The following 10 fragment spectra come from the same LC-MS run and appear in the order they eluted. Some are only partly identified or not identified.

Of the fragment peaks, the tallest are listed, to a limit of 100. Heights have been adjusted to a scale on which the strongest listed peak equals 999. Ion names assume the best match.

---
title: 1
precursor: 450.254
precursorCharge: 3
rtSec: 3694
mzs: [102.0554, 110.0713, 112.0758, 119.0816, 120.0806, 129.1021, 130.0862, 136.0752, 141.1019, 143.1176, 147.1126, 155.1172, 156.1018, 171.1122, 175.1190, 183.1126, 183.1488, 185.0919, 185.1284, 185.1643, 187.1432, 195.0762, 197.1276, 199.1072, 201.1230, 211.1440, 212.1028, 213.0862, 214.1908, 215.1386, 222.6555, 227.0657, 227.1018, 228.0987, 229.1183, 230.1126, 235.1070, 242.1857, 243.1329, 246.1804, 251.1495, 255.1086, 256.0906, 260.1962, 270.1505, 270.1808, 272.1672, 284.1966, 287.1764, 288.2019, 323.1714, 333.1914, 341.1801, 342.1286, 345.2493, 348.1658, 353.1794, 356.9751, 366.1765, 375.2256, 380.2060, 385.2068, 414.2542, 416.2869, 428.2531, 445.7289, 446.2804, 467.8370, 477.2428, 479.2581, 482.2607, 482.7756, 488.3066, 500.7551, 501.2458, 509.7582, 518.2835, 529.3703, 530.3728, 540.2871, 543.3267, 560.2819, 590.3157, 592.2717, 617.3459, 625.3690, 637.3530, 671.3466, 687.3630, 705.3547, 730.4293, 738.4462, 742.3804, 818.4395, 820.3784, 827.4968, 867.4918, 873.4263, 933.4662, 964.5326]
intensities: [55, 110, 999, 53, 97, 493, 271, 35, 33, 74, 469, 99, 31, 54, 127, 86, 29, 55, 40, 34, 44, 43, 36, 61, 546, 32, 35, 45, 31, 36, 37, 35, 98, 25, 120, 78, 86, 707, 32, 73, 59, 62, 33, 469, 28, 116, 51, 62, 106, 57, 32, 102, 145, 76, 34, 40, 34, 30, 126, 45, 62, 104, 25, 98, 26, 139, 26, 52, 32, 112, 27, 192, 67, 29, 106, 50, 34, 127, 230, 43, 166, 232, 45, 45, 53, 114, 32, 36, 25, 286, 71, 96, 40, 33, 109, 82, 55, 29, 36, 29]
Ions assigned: 147.11 y1 | 260.20 y2 | 375.23 y3 | 488.31 y4 | 625.37 y5 | 738.45 y6 | 867.49 y7 | 482.78 y8^2 | 540.29 y9^2 | 270.18 b2 | 385.21 b3 | 482.26 b4 | 130.09 y1-NH3 | 479.26 b8-NH3^2 | 129.10 a1 | 242.19 a2 | 342.13 int(DPE) | 366.18 int(HLD) | 477.24 int(PELH) | 705.35 int(PELHLD) | 102.06 immonium E | 110.07 immonium H
Likeliest peptide: K[Formyl]LDPELHLDIK [80%]; else [Formyl]-KLDPELHLDIK [5%]
The peaks do not settle the modification site.

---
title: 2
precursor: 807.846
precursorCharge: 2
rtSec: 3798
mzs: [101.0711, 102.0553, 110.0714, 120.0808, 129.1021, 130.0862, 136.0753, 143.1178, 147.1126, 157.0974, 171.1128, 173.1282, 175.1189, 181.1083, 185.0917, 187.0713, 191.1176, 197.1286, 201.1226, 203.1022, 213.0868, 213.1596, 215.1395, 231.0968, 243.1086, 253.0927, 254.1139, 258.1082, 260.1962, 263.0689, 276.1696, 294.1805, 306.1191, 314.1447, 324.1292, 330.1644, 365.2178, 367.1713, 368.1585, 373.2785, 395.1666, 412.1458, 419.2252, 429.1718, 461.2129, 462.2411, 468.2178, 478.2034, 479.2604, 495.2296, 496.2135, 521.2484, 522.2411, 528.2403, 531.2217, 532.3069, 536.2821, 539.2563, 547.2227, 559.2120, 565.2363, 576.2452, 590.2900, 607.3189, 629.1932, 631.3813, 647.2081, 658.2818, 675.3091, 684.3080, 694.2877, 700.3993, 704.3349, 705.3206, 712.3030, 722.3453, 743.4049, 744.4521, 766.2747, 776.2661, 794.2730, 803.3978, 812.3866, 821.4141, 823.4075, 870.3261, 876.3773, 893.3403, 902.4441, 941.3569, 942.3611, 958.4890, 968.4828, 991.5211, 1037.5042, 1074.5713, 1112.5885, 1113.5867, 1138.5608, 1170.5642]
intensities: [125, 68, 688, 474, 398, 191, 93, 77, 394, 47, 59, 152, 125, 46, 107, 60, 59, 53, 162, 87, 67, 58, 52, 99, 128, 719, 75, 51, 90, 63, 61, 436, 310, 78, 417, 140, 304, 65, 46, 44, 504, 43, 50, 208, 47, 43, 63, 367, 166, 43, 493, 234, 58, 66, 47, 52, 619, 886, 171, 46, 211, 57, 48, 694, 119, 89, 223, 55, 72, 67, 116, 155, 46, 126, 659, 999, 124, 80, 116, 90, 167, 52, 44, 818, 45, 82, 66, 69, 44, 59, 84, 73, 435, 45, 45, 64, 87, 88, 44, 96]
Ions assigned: 147.11 y1 | 294.18 y2 | 365.22 y3 | 479.26 y4 | 536.28 y5 | 607.32 y6 | 722.35 y7 | 821.41 y8 | 968.48 y9 | 253.09 b2 | 324.13 b3 | 395.17 b4 | 496.21 b5 | 647.21 b6 | 794.27 b7 | 893.34 b8 | 129.10 y1-H2O | 130.09 y1-NH3 | 276.17 y2-H2O | 590.29 y6-NH3 | 704.33 y7-H2O | 705.32 y7-NH3 | 803.40 y8-H2O | 306.12 b3-H2O | 478.20 b5-H2O | 629.19 b6-H2O | 776.27 b7-H2O | 367.17 a4 | 468.22 a5 | 187.07 int(DA) | 243.11 int(AGN) | 258.11 int(DAA) | 314.14 int(AGNA) | 110.07 immonium H | 120.08 immonium F
Likeliest peptide: HDAATC[Trioxidation]FVDAGNAFK [90%]
Backbone bonds with an ion: 13 of 14

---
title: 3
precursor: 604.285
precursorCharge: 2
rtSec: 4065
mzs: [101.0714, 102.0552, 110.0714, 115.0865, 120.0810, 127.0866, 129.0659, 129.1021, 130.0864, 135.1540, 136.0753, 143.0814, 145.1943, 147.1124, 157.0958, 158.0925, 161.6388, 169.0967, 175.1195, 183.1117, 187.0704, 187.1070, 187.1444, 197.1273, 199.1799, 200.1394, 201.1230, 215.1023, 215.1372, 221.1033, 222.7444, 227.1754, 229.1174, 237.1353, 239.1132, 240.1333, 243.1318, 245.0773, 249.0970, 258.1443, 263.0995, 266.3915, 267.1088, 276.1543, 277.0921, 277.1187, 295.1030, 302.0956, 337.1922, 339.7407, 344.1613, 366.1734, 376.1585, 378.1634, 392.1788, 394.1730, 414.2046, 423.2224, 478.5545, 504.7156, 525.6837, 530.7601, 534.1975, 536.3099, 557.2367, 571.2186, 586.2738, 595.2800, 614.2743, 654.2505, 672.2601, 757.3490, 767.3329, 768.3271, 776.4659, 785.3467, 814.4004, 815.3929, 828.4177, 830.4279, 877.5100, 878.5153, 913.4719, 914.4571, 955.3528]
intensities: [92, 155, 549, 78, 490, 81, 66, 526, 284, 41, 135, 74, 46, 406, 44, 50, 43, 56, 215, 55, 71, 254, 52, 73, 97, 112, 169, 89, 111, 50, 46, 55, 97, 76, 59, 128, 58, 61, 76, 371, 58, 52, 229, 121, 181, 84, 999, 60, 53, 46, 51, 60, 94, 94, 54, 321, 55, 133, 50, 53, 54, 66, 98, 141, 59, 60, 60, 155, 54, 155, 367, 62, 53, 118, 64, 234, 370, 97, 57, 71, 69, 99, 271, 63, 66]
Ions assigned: 147.11 y1 | 276.15 y2 | 423.22 y3 | 536.31 y4 | 814.40 y6 | 913.47 y7 | 295.10 b2 | 394.17 b3 | 557.24 b4 | 672.26 b5 | 785.35 b6 | 129.10 y1-H2O | 130.09 y1-NH3 | 258.14 y2-H2O | 277.09 b2-H2O | 376.16 b3-H2O | 654.25 b5-H2O | 767.33 b6-H2O | 267.11 a2 | 366.17 a3 | 757.35 a6 | 595.28 prec-H2O^2 | 201.12 int(DL-CO) | 229.12 int(DL) | 237.14 int(HV) | 277.12 int(FE) | 378.16 int(VYD) | 392.18 int(YDL) | 102.06 immonium E | 110.07 immonium H | 120.08 immonium F | 136.08 immonium Y
Likeliest peptide: [Formyl]-EHVYDLFEK [85%]
Backbone bonds with an ion: 7 of 8
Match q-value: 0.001

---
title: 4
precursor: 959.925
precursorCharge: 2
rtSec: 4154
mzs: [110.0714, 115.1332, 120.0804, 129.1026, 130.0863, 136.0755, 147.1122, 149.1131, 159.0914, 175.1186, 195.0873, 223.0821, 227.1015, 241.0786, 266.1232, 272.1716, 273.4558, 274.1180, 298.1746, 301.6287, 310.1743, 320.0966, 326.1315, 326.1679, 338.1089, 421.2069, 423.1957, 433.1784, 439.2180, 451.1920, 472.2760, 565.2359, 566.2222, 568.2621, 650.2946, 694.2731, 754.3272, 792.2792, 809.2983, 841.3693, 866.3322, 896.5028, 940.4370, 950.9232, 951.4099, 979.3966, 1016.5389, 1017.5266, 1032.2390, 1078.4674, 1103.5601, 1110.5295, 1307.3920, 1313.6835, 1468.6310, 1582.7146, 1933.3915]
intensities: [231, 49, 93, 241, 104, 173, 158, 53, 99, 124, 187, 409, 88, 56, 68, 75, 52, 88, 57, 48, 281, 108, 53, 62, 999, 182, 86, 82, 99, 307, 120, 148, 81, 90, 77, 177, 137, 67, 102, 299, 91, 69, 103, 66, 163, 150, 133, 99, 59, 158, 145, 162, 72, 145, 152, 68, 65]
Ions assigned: 147.11 y1 | 310.17 y2 | 439.22 y3 | 568.26 y4 | 754.33 y5 | 841.37 y6 | 940.44 y7 | 1110.53 y9 | 1468.63 y12 | 223.08 b2 | 338.11 b3 | 451.19 b4 | 565.24 b5 | 694.27 b6 | 809.30 b7 | 866.33 b8 | 979.40 b9 | 1078.47 b10 | 129.10 y1-H2O | 130.09 y1-NH3 | 421.21 y3-H2O | 320.10 b3-H2O | 433.18 b4-H2O | 792.28 b7-NH3 | 195.09 a2 | 423.20 a4 | 950.92 prec-H2O^2 | 951.41 prec-NH3^2 | 274.12 int(SW) | 110.07 immonium H | 136.08 immonium Y | 159.09 immonium W
Likeliest peptide: [Formyl]-GHDLNEDGLVSWEEYK [85%]
Backbone bonds with an ion: 14 of 15
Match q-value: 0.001

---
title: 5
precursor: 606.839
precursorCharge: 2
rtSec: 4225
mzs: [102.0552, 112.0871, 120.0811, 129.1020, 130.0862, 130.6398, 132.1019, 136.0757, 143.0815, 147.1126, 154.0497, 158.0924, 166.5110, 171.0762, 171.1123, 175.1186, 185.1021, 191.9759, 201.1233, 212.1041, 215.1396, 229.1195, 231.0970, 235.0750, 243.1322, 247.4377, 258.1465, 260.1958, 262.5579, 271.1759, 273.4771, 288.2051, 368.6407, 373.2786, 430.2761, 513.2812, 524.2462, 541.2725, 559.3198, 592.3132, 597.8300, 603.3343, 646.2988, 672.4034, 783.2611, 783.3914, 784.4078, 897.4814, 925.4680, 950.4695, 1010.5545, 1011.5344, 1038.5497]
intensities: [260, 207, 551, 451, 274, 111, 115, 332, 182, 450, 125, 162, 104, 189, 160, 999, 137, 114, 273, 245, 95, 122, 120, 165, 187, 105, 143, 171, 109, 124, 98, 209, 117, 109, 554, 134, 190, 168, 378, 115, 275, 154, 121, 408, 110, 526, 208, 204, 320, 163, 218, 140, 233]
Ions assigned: 175.12 y1 | 288.21 y2 | 430.28 y4 | 559.32 y5 | 672.40 y6 | 185.10 b1 | 541.27 b4 | 783.39 b6 | 925.47 b8 | 1038.55 b9 | 158.09 y1-NH3 | 271.18 y2-NH3 | 784.41 y7-NH3 | 897.48 y8-H2O | 1010.55 y9-H2O | 1011.53 y9-NH3 | 524.25 b4-NH3 | 597.83 prec-H2O^2 | 143.08 int(AA) | 215.14 int(EI-CO) | 243.13 int(EI) | 102.06 immonium E | 112.09 immonium R-NH3
Likeliest peptide: [Formyl]-RLNEIEAALR [90%]
Backbone bonds with an ion: 6 of 9
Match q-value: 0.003

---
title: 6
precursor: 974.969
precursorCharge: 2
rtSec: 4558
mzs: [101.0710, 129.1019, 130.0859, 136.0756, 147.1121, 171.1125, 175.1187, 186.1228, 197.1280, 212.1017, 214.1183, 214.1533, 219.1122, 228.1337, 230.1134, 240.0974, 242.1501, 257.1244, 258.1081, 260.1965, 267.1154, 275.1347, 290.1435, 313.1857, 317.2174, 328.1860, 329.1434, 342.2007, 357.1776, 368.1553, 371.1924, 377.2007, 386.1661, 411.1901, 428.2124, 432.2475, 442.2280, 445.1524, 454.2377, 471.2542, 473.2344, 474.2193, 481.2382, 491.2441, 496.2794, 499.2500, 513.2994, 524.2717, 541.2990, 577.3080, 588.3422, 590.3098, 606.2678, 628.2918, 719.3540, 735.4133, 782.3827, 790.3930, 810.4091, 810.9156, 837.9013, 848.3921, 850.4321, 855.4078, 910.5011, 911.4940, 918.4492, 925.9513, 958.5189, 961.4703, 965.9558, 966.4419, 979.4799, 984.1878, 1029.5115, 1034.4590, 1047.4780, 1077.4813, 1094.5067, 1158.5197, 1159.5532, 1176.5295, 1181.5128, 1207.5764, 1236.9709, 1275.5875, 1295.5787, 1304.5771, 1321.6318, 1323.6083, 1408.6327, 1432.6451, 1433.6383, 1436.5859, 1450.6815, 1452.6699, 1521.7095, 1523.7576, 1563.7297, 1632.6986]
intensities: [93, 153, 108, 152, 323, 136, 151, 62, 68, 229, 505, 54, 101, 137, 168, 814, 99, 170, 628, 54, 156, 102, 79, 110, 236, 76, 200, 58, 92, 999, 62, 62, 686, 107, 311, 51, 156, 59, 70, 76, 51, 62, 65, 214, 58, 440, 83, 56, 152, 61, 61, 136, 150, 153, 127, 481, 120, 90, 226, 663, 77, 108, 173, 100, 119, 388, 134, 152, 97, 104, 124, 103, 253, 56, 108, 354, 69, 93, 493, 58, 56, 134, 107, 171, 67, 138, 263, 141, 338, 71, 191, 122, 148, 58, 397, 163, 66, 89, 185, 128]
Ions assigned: 147.11 y1 | 260.20 y2 | 317.22 y3 | 432.25 y4 | 588.34 y5 | 735.41 y6 | 850.43 y7 | 979.48 y8 | 1094.51 y9 | 1207.58 y10 | 1321.63 y11 | 1450.68 y12 | 782.38 y13^2 | 258.11 b3 | 386.17 b4 | 499.25 b5 | 628.29 b6 | 855.41 b8 | 1632.70 b14 | 129.10 y1-H2O | 130.09 y1-NH3 | 961.47 y8-H2O | 1077.48 y9-NH3 | 1432.65 y12-H2O | 1433.64 y12-NH3 | 837.90 y14-NH3^2 | 240.10 b3-H2O | 368.16 b4-H2O | 481.24 b5-H2O | 230.11 a3 | 471.25 a5 | 965.96 prec-H2O^2 | 966.44 prec-NH3^2 | 171.11 int(GL) | 214.15 int(QI-CO) | 228.13 int(NI) | 242.15 int(QI) | 357.18 int(IEN) | 371.19 int(QIE) | 101.07 immonium Q
Likeliest peptide: [Formyl]-AGTQIENIDEDFRDGLK [90%]
Backbone bonds with an ion: 14 of 16
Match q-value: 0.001

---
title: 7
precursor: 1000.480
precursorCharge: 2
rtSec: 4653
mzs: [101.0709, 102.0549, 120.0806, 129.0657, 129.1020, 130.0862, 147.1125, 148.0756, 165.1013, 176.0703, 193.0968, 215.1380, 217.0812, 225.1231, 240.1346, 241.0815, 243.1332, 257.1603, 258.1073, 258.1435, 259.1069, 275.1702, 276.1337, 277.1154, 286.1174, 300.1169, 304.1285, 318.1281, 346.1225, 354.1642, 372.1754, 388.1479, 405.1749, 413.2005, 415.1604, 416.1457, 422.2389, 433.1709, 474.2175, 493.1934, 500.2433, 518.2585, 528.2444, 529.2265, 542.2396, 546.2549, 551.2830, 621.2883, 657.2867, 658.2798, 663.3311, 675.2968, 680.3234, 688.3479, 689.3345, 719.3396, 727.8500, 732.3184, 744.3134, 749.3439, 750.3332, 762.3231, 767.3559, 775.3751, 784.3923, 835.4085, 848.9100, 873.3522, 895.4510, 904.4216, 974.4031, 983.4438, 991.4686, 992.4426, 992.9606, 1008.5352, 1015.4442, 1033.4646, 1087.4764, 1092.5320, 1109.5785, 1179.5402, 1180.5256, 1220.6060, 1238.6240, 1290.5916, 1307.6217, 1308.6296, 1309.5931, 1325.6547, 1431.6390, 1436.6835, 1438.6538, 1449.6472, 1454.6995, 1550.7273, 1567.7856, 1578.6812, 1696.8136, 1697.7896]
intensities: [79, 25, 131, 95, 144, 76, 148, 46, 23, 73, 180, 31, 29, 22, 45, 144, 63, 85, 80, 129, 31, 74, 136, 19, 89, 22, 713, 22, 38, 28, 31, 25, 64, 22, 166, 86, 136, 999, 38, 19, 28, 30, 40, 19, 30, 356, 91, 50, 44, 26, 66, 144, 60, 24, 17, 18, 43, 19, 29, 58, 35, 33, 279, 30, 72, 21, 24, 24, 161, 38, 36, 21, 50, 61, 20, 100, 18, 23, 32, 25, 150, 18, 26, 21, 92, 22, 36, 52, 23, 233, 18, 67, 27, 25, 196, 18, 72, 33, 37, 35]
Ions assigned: 147.11 y1 | 275.17 y2 | 422.24 y3 | 551.28 y4 | 680.32 y5 | 767.36 y6 | 895.45 y7 | 1008.54 y8 | 1109.58 y9 | 1238.62 y10 | 1325.65 y11 | 663.33 y11^2 | 1454.70 y12 | 727.85 y12^2 | 1567.79 y13 | 784.39 y13^2 | 1696.81 y14 | 848.91 y14^2 | 176.07 b1 | 304.13 b2 | 433.17 b3 | 546.25 b4 | 675.30 b5 | 762.32 b6 | 129.10 y1-H2O | 130.09 y1-NH3 | 257.16 y2-H2O | 258.14 y2-NH3 | 749.34 y6-H2O | 750.33 y6-NH3 | 1220.61 y10-H2O | 1308.63 y11-NH3 | 1436.68 y12-H2O | 719.34 y12-NH3^2 | 286.12 b2-H2O | 415.16 b3-H2O | 416.15 b3-NH3 | 528.24 b4-H2O | 529.23 b4-NH3 | 657.29 b5-H2O | 744.31 b6-H2O | 873.35 b7-H2O | 974.40 b8-H2O | 148.08 a1 | 276.13 a2 | 405.17 a3 | 518.26 a4 | 991.47 prec-H2O^2 | 215.14 int(TL) | 217.08 int(ES) | 225.12 int(EL-H2O) | 243.13 int(EL) | 258.11 int(QE) | 259.11 int(EF-H2O) | 277.12 int(EF) | 300.12 int(SET-H2O) | 318.13 int(SET) | 346.12 int(ESE) | 354.16 int(ELE-H2O) | 372.18 int(ELE) | 474.22 int(KSEE) | 493.19 int(SEEF) | 101.07 immonium Q | 102.05 immonium E | 120.08 immonium F
Likeliest peptide: [Formyl]-FQELESETLKSEEFQK [65%]

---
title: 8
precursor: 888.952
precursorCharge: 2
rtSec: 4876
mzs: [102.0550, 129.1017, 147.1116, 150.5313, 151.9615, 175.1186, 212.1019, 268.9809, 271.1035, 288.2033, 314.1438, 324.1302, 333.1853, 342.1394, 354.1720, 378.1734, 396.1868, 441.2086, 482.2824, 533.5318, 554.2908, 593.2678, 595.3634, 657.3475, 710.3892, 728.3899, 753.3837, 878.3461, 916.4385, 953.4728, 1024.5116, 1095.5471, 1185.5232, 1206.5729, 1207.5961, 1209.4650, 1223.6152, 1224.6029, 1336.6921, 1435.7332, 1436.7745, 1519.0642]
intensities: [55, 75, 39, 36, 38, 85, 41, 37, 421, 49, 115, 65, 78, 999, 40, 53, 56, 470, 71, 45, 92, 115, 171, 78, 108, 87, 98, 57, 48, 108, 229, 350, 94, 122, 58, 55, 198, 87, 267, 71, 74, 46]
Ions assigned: 175.12 y1 | 288.20 y2 | 482.28 y4 | 595.36 y5 | 710.39 y6 | 953.47 y8 | 1024.51 y9 | 1095.55 y10 | 1223.62 y11 | 1336.69 y12 | 271.10 b2 | 342.14 b3 | 441.21 b4 | 554.29 b5 | 753.38 b7 | 1206.57 y11-NH3 | 324.13 b3-H2O | 314.14 a3
Likeliest peptide: [Formyl]-QNAVLQAAQDDLGHLR [90%]
Backbone bonds with an ion: 12 of 15
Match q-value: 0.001

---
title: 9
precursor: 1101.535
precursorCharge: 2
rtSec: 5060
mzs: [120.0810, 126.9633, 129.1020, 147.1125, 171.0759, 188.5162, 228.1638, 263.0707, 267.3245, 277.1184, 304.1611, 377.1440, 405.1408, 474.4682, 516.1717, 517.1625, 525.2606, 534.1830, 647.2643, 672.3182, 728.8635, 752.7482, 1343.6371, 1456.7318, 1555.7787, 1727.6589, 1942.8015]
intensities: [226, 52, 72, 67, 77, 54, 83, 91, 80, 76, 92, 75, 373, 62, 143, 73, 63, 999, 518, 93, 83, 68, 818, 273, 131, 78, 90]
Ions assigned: 304.16 y2 | 1343.64 y11 | 672.32 y11^2 | 1456.73 y12 | 728.86 y12^2 | 1555.78 y13 | 405.14 b3 | 534.18 b4 | 647.26 b5 | 516.17 b4-H2O | 517.16 b4-NH3 | 377.14 a3 | 277.12 int(FE) | 120.08 immonium F
Likeliest peptide: [Formyl]-NDFEIVLPENAEKELEER [35%]

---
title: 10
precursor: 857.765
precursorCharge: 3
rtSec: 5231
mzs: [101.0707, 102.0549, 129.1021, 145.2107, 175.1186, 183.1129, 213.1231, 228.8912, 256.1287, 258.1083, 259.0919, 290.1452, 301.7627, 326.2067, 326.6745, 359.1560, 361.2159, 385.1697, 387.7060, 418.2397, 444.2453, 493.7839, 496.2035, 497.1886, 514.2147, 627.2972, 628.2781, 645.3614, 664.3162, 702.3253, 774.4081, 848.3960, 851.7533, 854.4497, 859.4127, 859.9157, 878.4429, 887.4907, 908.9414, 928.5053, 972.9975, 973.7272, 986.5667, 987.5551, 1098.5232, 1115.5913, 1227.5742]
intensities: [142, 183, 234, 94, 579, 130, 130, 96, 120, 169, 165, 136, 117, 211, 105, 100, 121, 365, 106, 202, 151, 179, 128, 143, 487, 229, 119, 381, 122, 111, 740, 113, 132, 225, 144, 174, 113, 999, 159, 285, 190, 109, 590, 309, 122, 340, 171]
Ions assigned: 175.12 y1 | 290.15 y2 | 418.24 y3 | 645.36 y5 | 774.41 y6 | 387.71 y6^2 | 887.49 y7 | 444.25 y7^2 | 986.57 y8 | 493.78 y8^2 | 1115.59 y9 | 859.41 y14^2 | 908.94 y15^2 | 973.00 y16^2 | 256.13 b2 | 385.17 b3 | 514.21 b4 | 627.30 b5 | 854.45 b7 | 1098.52 b9 | 1227.57 b10 | 496.20 b4-H2O | 497.19 b4-NH3 | 851.75 prec-H2O^3 | 258.11 int(QE) | 259.09 int(EE) | 359.16 int(ETQ) | 101.07 immonium Q | 102.05 immonium E | 859.92 y14^2+i
Likeliest peptide: [Formyl]-LNEELKVDEETQEVLENLKDR [90%]
Backbone bonds with an ion: 16 of 20
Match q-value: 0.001

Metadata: Material from Homo sapiens was analysed. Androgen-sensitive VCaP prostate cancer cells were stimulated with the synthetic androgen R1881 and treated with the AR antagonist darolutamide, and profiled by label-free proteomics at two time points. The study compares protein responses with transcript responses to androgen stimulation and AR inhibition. The sample: strain: VCaP; material: prostate cancer cell line. Protease: trypsin. Instrument = Q Exactive Plus; fragmentation = HCD.